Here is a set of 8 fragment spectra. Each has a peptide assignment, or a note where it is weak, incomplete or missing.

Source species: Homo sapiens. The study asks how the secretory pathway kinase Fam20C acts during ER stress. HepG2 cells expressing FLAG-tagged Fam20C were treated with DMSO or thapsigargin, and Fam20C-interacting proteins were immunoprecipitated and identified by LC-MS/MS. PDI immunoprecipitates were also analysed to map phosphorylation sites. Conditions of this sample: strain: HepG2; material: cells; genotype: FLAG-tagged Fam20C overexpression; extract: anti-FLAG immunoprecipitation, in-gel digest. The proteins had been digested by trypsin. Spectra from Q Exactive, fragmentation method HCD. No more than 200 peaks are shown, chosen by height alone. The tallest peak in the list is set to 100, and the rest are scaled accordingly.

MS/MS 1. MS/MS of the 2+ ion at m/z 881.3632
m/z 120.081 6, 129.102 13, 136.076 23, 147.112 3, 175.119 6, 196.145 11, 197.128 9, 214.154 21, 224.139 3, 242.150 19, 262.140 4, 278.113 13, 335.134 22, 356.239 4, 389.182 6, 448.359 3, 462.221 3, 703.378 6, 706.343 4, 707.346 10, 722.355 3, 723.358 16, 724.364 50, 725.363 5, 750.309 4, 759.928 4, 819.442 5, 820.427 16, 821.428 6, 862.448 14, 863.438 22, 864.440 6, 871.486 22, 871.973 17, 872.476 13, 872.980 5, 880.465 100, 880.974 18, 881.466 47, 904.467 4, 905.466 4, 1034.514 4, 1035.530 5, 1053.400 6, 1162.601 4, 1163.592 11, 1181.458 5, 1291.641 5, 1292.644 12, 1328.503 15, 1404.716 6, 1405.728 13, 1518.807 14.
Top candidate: YNGVFQE(+14.02)C(+57.02)C(+57.02)QAEDK
P(correct): 90%
Formula: C73H108N20O27S2; Observed mass: 1760.712 Da
Explained peaks: 120.081 -> imm. F | 129.102 -> y(1)-H2O | 136.076 -> imm. Y | 147.112 -> y(1) | 262.140 -> y(2) | 278.113 -> b(2) | 335.134 -> b(3) | 462.221 -> y(4) | 750.309 -> y(6) | 1053.400 -> y(8) | 1181.458 -> y(9)

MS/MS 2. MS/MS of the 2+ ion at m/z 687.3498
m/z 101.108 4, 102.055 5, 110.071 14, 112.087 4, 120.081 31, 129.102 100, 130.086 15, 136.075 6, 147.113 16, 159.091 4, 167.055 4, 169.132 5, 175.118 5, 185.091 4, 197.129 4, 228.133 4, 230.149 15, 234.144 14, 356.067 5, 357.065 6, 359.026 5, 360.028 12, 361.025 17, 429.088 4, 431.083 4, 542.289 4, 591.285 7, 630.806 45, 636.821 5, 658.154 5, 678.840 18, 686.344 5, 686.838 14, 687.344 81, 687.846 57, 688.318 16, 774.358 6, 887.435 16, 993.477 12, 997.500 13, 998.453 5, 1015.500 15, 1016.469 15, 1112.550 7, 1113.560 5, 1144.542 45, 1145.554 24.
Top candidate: TKEQILEEFSK and a sodium ion in place of a proton (+21.982 Da), position not fixed by the fragments
P(correct): 90%
Observed mass: 1372.685 Da
Explained peaks: 101.108 -> imm. K | 102.055 -> imm. E | 120.081 -> imm. F | 129.102 -> y(1)-H2O | 130.086 -> y(1)-NH3 | 147.113 -> y(1) | 230.149 -> b(2) | 234.144 -> y(2) | 636.821 -> y(10)++ | 678.840 -> precursor-NH3++ | 687.344 -> precursor++ | 687.846 -> precursor++ isotope | 774.358 -> y(6) | 887.435 -> y(7) | 993.477 -> b(8) | 997.500 -> y(8)-H2O | 1015.500 -> y(8) | 1144.542 -> y(9) | 1145.554 -> y(9) isotope

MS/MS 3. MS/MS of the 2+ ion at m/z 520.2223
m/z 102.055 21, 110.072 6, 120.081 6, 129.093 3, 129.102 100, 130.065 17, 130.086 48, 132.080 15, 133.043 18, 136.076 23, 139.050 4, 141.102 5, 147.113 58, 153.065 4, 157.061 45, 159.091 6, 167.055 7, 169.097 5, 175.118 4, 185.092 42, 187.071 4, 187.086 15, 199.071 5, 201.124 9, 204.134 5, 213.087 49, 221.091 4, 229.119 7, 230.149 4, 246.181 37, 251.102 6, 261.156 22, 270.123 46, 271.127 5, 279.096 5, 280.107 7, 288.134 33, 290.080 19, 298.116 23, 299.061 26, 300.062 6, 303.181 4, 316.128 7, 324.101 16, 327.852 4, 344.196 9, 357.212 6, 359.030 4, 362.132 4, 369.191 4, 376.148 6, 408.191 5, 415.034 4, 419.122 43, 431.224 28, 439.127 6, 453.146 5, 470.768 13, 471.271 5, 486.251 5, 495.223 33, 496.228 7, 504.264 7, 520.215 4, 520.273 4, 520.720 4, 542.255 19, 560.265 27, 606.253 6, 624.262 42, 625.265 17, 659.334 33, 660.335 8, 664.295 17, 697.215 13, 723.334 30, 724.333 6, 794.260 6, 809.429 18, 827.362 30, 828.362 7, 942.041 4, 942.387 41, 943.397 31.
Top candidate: PDYC(+57.02)EEVK
P(correct): 99%
Formula: C44H66N10O17S; Observed mass: 1038.430 Da
Explained peaks: 102.055 -> imm. E | 129.102 -> y(1)-H2O | 130.086 -> y(1)-NH3 | 133.043 -> imm. C(cam) | 136.076 -> imm. Y | 147.113 -> y(1) | 185.092 -> a(2) | 213.087 -> b(2) | 246.181 -> y(2) | 357.212 -> y(3)-H2O | 376.148 -> b(3) | 419.122 -> int. C(+57.02)EE | 439.127 -> int. DYC(+57.02) | 453.146 -> int. YC(+57.02)E | 486.251 -> y(4)-H2O | 504.264 -> y(4) | 664.295 -> y(5) | 794.260 -> b(6) | 827.362 -> y(6) | 828.362 -> y(6) isotope | 942.387 -> y(7) | 943.397 -> y(7) isotope

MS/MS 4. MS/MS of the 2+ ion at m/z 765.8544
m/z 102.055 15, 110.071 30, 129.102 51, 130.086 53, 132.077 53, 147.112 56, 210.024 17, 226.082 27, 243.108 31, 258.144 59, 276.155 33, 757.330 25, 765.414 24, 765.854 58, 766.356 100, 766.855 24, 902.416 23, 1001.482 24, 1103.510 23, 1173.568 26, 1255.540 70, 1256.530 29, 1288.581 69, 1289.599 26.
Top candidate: NQDATVYVGGLDEK, carrying a sodium ion in place of a proton (+21.982 Da) at an undetermined site
P(correct): 40%
Also possible: something unlisted (confidence 60%)
Observed mass: 1529.694 Da
Explained peaks: 102.055 -> imm. E | 129.102 -> y(1)-H2O | 130.086 -> y(1)-NH3 | 147.112 -> y(1) | 226.082 -> b(2)-NH3 | 243.108 -> b(2) | 258.144 -> y(2)-H2O | 276.155 -> y(2) | 757.330 -> precursor-NH3++ | 765.854 -> precursor++ | 766.356 -> precursor++ isotope | 766.855 -> precursor++ 2nd isotope | 902.416 -> y(8) | 1001.482 -> y(9) | 1173.568 -> y(11) | 1255.540 -> b(12) | 1288.581 -> y(12)

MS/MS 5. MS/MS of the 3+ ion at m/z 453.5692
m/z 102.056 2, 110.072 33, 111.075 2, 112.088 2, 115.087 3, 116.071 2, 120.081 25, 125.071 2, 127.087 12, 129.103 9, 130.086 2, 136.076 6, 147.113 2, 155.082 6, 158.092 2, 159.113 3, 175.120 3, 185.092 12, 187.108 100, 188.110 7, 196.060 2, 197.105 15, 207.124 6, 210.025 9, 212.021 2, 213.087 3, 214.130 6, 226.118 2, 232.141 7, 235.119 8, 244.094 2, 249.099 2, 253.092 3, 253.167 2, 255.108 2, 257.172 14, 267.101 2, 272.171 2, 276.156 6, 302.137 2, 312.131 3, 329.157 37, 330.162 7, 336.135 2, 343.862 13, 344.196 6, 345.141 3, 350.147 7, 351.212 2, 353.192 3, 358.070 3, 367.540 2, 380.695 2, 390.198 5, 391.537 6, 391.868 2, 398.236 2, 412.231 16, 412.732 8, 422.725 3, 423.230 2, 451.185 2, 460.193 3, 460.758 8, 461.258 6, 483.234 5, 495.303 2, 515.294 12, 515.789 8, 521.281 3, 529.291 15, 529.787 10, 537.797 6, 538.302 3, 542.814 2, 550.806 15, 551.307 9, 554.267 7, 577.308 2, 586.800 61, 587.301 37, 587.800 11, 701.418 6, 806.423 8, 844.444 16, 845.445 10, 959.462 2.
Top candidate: GRDPGALRPHDPA
P(correct): 99%
Formula: C57H91N21O18; Observed mass: 1357.686 Da
Explained peaks: 110.072 -> imm. H | 111.075 -> imm. H isotope | 112.088 -> imm. R-NH3 | 127.087 -> int. PG-CO | 155.082 -> int. PG | 185.092 -> int. DP-CO | 187.108 -> y(2) | 188.110 -> y(2) isotope | 197.105 -> b(2)-NH3 | 207.124 -> int. PH-CO | 213.087 -> int. DP | 214.130 -> b(2) | 226.118 -> int. PGA | 235.119 -> int. PH | 253.092 -> int. HD | 302.137 -> y(3) | 312.131 -> b(3)-NH3 | 329.157 -> b(3) | 330.162 -> b(3) isotope | 350.147 -> int. PHD | 412.231 -> b(8)++ | 412.732 -> b(8)++ isotope | 460.758 -> b(9)++ | 461.258 -> b(9)++ isotope | 483.234 -> b(5) | 495.303 -> int. PGALR | 529.291 -> b(10)++ | 554.267 -> b(6) | 586.800 -> b(11)++ | 587.301 -> b(11)++ isotope | 587.800 -> b(11)++ 2nd isotope | 806.423 -> b(8)-NH3

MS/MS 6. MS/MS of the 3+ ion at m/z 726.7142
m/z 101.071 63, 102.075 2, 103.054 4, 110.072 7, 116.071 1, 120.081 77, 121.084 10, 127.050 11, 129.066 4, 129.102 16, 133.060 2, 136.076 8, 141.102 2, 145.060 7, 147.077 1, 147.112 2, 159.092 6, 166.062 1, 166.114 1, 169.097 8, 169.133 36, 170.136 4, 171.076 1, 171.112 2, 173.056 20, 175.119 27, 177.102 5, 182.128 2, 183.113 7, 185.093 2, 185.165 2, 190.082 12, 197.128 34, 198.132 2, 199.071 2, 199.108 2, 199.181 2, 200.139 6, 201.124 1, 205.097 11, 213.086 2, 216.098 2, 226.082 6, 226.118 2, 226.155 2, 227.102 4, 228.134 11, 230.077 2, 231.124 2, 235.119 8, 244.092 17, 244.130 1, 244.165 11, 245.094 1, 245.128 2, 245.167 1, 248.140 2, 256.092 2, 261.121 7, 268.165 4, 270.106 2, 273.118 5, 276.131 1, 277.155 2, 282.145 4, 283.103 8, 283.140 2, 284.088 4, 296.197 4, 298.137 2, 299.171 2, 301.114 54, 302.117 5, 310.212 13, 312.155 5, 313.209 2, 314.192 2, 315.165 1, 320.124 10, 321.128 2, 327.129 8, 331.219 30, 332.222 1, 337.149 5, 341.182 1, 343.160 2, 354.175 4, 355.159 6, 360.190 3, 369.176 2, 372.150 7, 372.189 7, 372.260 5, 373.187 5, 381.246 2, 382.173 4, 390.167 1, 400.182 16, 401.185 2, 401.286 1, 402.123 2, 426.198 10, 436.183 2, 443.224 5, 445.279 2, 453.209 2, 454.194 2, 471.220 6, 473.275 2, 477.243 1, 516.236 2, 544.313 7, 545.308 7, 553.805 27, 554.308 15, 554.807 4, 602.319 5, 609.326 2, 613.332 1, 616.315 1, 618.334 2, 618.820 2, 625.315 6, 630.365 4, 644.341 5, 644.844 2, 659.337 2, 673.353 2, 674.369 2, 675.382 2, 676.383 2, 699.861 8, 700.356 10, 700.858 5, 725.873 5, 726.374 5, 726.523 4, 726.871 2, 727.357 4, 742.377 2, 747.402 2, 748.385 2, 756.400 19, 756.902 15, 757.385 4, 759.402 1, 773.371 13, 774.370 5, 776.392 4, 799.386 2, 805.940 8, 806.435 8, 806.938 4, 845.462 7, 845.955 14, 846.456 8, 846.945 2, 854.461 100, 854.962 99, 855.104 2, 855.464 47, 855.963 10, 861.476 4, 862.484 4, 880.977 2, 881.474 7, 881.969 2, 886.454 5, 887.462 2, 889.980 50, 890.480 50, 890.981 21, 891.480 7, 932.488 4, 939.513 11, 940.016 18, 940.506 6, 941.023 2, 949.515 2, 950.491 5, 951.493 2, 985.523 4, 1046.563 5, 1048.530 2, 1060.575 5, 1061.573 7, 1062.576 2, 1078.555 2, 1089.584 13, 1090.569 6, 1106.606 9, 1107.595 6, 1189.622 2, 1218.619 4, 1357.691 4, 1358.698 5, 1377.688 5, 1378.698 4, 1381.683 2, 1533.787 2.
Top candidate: GDQVAPVLYQ(+0.98)PHLEALDRR
P(correct): 98%
Formula: C96H152N28O30; Observed mass: 2177.121 Da
Explained peaks: 101.071 -> imm. Q | 102.075 -> imm. Q isotope | 110.072 -> imm. H | 136.076 -> imm. Y | 141.102 -> int. AP-CO | 145.060 -> a(2) | 166.114 -> y(2)++ | 169.097 -> int. AP | 169.133 -> int. PV-CO | 170.136 -> int. PV-CO isotope | 171.112 -> int. VA | 173.056 -> b(2) | 175.119 -> y(1) | 197.128 -> int. PV | 198.132 -> int. PV isotope | 199.108 -> int. Q(+0.98)P-CO | 200.139 -> int. QV-CO | 216.098 -> int. DQ-CO | 227.102 -> int. Q(+0.98)P | 228.134 -> int. QV | 235.119 -> int. PH | 244.092 -> int. DQ | 245.094 -> int. DQ isotope | 268.165 -> int. VAP | 273.118 -> a(3) | 277.155 -> int. LY | 283.103 -> b(3)-H2O | 284.088 -> b(3)-NH3 | 299.171 -> int. QVA | 301.114 -> b(3) | 302.117 -> b(3) isotope | 310.212 -> int. PVL | 313.209 -> y(2)-H2O | 314.192 -> y(2)-NH3 | 331.219 -> y(2) | 332.222 -> y(2) isotope | 343.160 -> int. DQV | 372.189 -> a(4) | 381.246 -> int. APVL | 382.173 -> b(4)-H2O | 390.167 -> int. YQ(+0.98)P | 400.182 -> b(4) | 401.185 -> b(4) isotope | 443.224 -> a(5) | 453.209 -> b(5)-H2O | 454.194 -> b(5)-NH3 | 471.220 -> b(5) | 473.275 -> int. PVLY | 477.243 -> int. Q(+0.98)PHL | 553.805 -> y(9)++ | 554.308 -> y(9)++ isotope | 554.807 -> y(9)++ 2nd isotope | 602.319 -> int. PVLYQ(+0.98) | 609.326 -> y(10)-H2O++ | 630.365 -> y(5) | 699.861 -> y(11)++ | 700.356 -> y(11)++ isotope | 700.858 -> y(11)++ 2nd isotope | 742.377 -> y(6)-NH3 | 747.402 -> y(12)-H2O++ | 756.400 -> y(12)++ | 756.902 -> y(12)++ isotope | 805.940 -> y(13)++ | 806.435 -> y(13)++ isotope | 806.938 -> y(13)++ 2nd isotope | 845.462 -> y(14)-H2O++ | 845.955 -> y(14)-NH3++ | 846.456 -> y(14)-NH3++ isotope | 854.461 -> y(14)++ | 854.962 -> y(14)++ isotope | 855.464 -> y(14)++ 2nd isotope | 855.963 -> y(14)++ 3rd isotope | 880.977 -> y(15)-H2O++ | 881.474 -> y(15)-NH3++ | 881.969 -> y(15)-NH3++ isotope | 889.980 -> y(15)++ | 890.480 -> y(15)++ isotope | 890.981 -> y(15)++ 2nd isotope | 891.480 -> y(15)++ 3rd isotope | 939.513 -> y(16)++ | 940.016 -> y(16)++ isotope | 1089.584 -> y(9)-NH3 | 1106.606 -> y(9) | 1218.619 -> y(10)-NH3 | 1381.683 -> y(11)-NH3

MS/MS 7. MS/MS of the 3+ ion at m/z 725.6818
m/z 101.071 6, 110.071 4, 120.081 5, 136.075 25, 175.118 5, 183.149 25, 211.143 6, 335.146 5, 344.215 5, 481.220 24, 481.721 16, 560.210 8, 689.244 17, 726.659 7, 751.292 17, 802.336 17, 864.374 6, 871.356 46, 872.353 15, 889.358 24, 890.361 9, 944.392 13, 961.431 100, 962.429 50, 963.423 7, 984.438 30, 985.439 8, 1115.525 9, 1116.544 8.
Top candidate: (+57.02)-YSHDELSILVPLQQC(+57.02)C(+57.02)R
P(correct): 45%
Also possible: YSH(+57.02)DELSILVPLQQC(+57.02)C(+57.02)R (confidence 20%); YSHD(+57.02)ELSILVPLQQC(+57.02)C(+57.02)R (confidence 10%); something unlisted (confidence 25%)
Observed mass: 2174.024 Da
Explained peaks (best match): 101.071 -> imm. Q | 110.071 -> imm. H | 136.075 -> imm. Y | 175.118 -> y(1) | 183.149 -> int. PL-CO | 211.143 -> int. PL | 335.146 -> y(2) | 481.220 -> y(7)++ | 481.721 -> y(7)++ isotope | 560.210 -> b(4) | 689.244 -> b(5) | 751.292 -> y(5) | 802.336 -> b(6) | 864.374 -> y(6) | 871.356 -> b(7)-H2O | 872.353 -> b(7)-H2O isotope | 889.358 -> b(7) | 890.361 -> b(7) isotope | 944.392 -> y(7)-NH3 | 961.431 -> y(7) | 962.429 -> y(7) isotope | 984.438 -> b(8)-H2O | 985.439 -> b(8)-H2O isotope | 1115.525 -> b(9)

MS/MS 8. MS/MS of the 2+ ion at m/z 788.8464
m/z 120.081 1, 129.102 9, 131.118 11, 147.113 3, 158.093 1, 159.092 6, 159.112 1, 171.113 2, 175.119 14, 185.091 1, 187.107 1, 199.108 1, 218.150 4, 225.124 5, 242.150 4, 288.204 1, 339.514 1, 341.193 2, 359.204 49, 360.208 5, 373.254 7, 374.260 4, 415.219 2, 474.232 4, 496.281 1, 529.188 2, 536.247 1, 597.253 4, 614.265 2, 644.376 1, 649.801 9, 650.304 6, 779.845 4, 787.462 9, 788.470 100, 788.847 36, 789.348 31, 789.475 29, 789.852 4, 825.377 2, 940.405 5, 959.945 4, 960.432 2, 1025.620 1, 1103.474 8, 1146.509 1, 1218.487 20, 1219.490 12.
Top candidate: YDLDFKSPDDPSR + a sodium ion in place of a proton (+21.982 Da) (site open)
P(correct): 25%
Also possible: something unlisted (confidence 75%)
Observed mass: 1575.678 Da
Explained peaks: 120.081 -> imm. F | 158.093 -> y(1)-NH3 | 175.119 -> y(1) | 185.091 -> int. SP | 341.193 -> y(3)-H2O | 359.204 -> y(3) | 360.208 -> y(3) isotope | 474.232 -> y(4) | 529.188 -> b(4) | 779.845 -> precursor-H2O++ | 788.847 -> precursor++ | 789.348 -> precursor++ isotope | 789.852 -> precursor++ 2nd isotope | 1103.474 -> b(9) | 1146.509 -> y(10)-NH3 | 1218.487 -> b(10) | 1219.490 -> b(10) isotope